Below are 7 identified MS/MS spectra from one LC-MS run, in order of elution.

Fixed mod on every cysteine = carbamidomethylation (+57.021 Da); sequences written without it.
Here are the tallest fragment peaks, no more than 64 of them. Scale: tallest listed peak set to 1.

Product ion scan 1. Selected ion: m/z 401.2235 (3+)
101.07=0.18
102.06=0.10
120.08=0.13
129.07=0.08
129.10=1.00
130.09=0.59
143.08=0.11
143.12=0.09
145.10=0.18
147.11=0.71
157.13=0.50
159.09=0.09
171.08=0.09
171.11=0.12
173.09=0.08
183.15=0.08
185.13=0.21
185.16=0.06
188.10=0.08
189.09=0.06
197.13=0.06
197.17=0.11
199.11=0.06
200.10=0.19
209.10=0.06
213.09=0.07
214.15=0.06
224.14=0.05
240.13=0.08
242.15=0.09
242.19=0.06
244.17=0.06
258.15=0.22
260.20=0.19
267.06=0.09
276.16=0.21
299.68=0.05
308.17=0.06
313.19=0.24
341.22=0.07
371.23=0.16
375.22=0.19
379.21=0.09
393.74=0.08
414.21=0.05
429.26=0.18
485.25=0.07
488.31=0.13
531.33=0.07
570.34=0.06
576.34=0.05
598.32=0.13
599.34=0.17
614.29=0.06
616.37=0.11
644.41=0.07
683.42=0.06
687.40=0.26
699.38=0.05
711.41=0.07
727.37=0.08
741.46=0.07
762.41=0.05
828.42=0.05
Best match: NTEAARDAILK [90%]
PTMs: none
Precursor mass error: +2.0 ppm
Source protein: Vigilin (Hdlbp, Q8VDJ3)
Protein positions: 1109-1119
Ions assigned: y1 = 147.11, y2 = 260.20, y7²⁺ = 393.74, y8²⁺ = 429.26, y1-H2O = 129.10, y1-NH3 = 130.09, y2-H2O = 242.19, a2 = 188.10, int(AARD) = 414.21, imm E = 102.06

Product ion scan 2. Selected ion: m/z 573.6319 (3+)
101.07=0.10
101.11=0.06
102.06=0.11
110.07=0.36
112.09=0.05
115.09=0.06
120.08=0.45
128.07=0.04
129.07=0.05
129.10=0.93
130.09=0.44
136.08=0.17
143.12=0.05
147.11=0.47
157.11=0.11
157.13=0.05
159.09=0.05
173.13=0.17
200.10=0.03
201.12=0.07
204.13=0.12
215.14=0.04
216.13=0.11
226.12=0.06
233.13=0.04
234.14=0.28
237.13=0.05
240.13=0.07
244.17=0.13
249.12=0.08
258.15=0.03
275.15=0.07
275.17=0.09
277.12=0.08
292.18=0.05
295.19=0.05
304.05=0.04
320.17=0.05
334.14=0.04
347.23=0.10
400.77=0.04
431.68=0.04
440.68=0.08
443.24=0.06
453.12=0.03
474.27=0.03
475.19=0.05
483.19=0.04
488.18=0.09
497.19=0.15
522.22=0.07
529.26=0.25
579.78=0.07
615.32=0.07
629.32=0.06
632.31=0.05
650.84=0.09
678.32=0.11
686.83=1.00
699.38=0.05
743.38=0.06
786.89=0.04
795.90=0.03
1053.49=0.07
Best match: RYPSQPRGDTVDLSK [99%]
PTMs: none
Precursor mass error: -0.5 ppm
Source protein: Alpha-N-acetylglucosaminidase (Naglu, O88325)
Protein positions: 712-726
Ions assigned: y1 = 147.11, y2 = 234.14, y3 = 347.23, b2 = 320.17, b5 = 632.31, b7²⁺ = 443.24, b9²⁺ = 529.26, b10²⁺ = 579.78, b11²⁺ = 629.32, b12²⁺ = 686.83, b13²⁺ = 743.38, b14²⁺ = 786.89, y1-H2O = 129.10, y1-NH3 = 130.09, y2-H2O = 216.13, b12-NH3²⁺ = 678.32, a2 = 292.18, int(TV-CO) = 173.13, int(TV) = 201.12, int(QP) = 226.12, imm Q = 101.07, imm K = 101.11, imm R-NH3 = 112.09, imm Y = 136.08

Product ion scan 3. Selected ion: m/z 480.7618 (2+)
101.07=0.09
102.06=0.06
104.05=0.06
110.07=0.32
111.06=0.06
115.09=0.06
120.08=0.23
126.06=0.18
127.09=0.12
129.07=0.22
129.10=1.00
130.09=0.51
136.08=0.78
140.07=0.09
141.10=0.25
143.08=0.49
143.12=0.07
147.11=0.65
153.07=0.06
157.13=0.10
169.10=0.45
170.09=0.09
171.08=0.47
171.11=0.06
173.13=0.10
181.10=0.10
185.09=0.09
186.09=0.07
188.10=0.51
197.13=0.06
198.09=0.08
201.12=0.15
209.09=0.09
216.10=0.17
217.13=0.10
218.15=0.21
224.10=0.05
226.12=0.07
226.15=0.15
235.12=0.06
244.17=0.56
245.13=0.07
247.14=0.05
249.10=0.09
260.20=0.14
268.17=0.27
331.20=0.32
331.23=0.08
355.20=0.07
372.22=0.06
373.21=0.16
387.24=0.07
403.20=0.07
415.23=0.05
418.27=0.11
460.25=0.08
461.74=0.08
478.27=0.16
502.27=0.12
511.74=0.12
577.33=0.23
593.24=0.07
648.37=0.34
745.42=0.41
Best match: NTPAVFSPK [99%]
PTMs: none
Precursor mass error: +1.5 ppm
Source protein: Apoptosis facilitator Bcl-2-like protein 14 (Bcl2l14, Q9CPT0)
Protein positions: 38-46
Ions assigned: y1 = 147.11, y2 = 244.17, y3 = 331.20, y4 = 478.27, y5 = 577.33, y6 = 648.37, y7 = 745.42, y7²⁺ = 373.21, b2 = 216.10, y1-H2O = 129.10, y1-NH3 = 130.09, y2-H2O = 226.15, y4-H2O = 460.25, b2-H2O = 198.09, a2 = 188.10, int(PAV) = 268.17, int(PAVF) = 415.23, int(PAVFS) = 502.27, imm F = 120.08

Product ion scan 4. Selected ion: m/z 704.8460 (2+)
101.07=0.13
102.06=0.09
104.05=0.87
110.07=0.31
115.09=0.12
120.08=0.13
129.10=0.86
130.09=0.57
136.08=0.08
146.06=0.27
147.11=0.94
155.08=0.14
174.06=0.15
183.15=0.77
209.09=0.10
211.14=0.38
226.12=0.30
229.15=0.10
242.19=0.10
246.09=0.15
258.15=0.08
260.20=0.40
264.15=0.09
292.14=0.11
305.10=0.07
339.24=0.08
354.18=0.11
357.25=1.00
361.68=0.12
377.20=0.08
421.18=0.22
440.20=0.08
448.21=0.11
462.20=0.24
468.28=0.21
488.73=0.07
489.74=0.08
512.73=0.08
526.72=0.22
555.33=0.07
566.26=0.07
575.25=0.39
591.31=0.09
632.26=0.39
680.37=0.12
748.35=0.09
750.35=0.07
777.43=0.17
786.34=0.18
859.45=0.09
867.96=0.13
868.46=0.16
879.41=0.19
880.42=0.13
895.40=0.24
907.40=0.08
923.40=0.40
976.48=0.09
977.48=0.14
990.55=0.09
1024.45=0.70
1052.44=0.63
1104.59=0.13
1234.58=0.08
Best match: [Acetyl]-MMNGRPGHEPLK [99%]
PTMs: acetylation on the N-terminus
Precursor mass error: +1.6 ppm
Source protein: NADH dehydrogenase [ubiquinone] 1 subunit C2 (Ndufc2, Q9CQ54)
Protein positions: 1-12
Ions assigned: y1 = 147.11, y2 = 260.20, y3 = 357.25, y6 = 680.37, y7 = 777.43, y9 = 990.55, y10 = 1104.59, b1 = 174.06, b2 = 305.10, b5 = 632.26, b7 = 786.34, b8 = 923.40, b8²⁺ = 462.20, b9 = 1052.44, b9²⁺ = 526.72, b10²⁺ = 575.25, y1-H2O = 129.10, y1-NH3 = 130.09, y2-H2O = 242.19, y3-H2O = 339.24, y4-H2O = 468.28, a1 = 146.06, a8 = 895.40, a9 = 1024.45, int(PG) = 155.08, int(PL-CO) = 183.15, int(PL) = 211.14, int(MN) = 246.09, int(PGH) = 292.14, int(PGHE) = 421.18, imm E = 102.06, imm M = 104.05, imm H = 110.07

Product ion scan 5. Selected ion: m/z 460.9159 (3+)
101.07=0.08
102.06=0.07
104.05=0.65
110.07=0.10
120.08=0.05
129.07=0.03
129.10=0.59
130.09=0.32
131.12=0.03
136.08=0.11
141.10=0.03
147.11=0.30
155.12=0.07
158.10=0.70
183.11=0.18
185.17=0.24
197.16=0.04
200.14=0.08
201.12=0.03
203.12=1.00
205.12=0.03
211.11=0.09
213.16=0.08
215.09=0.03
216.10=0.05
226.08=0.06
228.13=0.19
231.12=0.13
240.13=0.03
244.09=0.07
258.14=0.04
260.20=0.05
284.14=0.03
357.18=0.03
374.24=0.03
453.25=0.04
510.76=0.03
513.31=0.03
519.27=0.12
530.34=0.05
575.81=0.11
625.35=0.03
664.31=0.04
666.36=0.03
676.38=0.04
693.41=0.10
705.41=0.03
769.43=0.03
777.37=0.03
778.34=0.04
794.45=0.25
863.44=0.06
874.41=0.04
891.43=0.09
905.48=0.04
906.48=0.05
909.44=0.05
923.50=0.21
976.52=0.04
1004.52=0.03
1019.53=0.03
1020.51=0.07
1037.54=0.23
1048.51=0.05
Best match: MVLNETYRNIK [99%]
PTMs: none
Precursor mass error: +2.0 ppm
Source protein: CCR4-NOT transcription complex subunit 1 (Cnot1, Q6ZQ08)
Protein positions: 1163-1173
Ions assigned: y1 = 147.11, y2 = 260.20, y3 = 374.24, y4 = 530.34, y5 = 693.41, y6 = 794.45, y7 = 923.50, y8 = 1037.54, y8²⁺ = 519.27, y9²⁺ = 575.81, y10²⁺ = 625.35, b2 = 231.12, y1-H2O = 129.10, y1-NH3 = 130.09, y4-NH3 = 513.31, y5-NH3 = 676.38, y7-H2O = 905.48, y7-H2O²⁺ = 453.25, y8-H2O = 1019.53, y8-NH3 = 1020.51, y8-NH3²⁺ = 510.76, a2 = 203.12, int(VL-CO) = 185.17, int(LN-CO) = 200.14, int(VL) = 213.16, int(NE-CO) = 216.10, int(NE-H2O) = 226.08, int(LN) = 228.13, int(NE) = 244.09, int(LNE) = 357.18, imm E = 102.06, imm M = 104.05, imm Y = 136.08, y7-H2O 13C = 906.48

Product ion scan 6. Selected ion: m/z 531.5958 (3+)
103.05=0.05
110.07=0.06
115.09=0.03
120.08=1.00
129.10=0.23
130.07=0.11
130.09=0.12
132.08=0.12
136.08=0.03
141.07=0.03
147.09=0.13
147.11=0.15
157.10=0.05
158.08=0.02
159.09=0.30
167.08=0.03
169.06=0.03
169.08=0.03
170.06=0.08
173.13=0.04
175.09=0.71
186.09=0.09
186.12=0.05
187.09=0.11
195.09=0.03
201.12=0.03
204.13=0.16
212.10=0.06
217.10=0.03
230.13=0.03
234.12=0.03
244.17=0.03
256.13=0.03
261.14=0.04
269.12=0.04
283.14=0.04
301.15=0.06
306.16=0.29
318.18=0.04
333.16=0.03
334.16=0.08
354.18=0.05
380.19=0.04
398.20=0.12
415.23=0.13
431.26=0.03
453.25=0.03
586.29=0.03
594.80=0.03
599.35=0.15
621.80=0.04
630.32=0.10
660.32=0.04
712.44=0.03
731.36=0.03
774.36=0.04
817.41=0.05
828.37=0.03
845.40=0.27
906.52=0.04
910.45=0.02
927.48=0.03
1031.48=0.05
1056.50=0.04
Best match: FWANFARNGNPNGK [98%]
PTMs: none
Precursor mass error: +0.7 ppm
Source protein: Carboxylesterase 1F (Ces1f, Q91WU0)
Protein positions: 497-510
Ions assigned: y1 = 147.11, y2 = 204.13, y3 = 318.18, y4 = 415.23, y9 = 927.48, y11²⁺ = 594.80, y12²⁺ = 630.32, b2 = 334.16, y1-H2O = 129.10, y1-NH3 = 130.09, y2-H2O = 186.12, y3-NH3 = 301.15, y4-NH3 = 398.20, y9-NH3 = 910.45, y12-NH3²⁺ = 621.80, a2 = 306.16, int(AN) = 186.09, int(NP) = 212.10, int(GNP) = 269.12, int(ANF) = 333.16, imm F = 120.08, imm W = 159.09
Likely interfering peptide: VGSLDNVGHLPAGGAVK, 3+, precursor 530.96. Ions: b2 = 157.10, y5 = 431.26, b6 = 586.29, y7 = 599.35, y8 = 712.44, y10 = 906.52

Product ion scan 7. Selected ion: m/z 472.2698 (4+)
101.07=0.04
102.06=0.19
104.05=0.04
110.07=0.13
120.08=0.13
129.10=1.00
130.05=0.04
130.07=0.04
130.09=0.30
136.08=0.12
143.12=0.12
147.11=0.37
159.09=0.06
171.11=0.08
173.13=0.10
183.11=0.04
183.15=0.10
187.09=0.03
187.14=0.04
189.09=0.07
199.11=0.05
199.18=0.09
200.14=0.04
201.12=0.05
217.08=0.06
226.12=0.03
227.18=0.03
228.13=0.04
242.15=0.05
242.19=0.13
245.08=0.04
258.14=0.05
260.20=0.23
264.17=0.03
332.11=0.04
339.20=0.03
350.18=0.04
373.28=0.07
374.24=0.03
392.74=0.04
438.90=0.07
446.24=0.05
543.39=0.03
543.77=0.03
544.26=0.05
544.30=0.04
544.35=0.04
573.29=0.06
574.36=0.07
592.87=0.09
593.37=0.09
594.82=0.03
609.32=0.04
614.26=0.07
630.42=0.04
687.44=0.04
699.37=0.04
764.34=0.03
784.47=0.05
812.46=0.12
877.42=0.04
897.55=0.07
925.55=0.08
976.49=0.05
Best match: LKSEDEPTRSLSGLILK [99%]
PTMs: none
Precursor mass error: -1.0 ppm
Ions assigned: y1 = 147.11, y2 = 260.20, y3 = 373.28, y3²⁺ = 187.14, y5 = 543.39, y6 = 630.42, y10²⁺ = 544.35, y11²⁺ = 592.87, b2 = 242.19, b5 = 573.29, y1-H2O = 129.10, y1-NH3 = 130.09, int(LSG) = 258.14, int(SED) = 332.11, imm E = 102.06, y11²⁺ 13C = 593.37

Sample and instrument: Sample from Mus musculus. The sample: fraction: SAX fraction pH 11. Digestion was done with trypsin. The fragments were produced by HCD.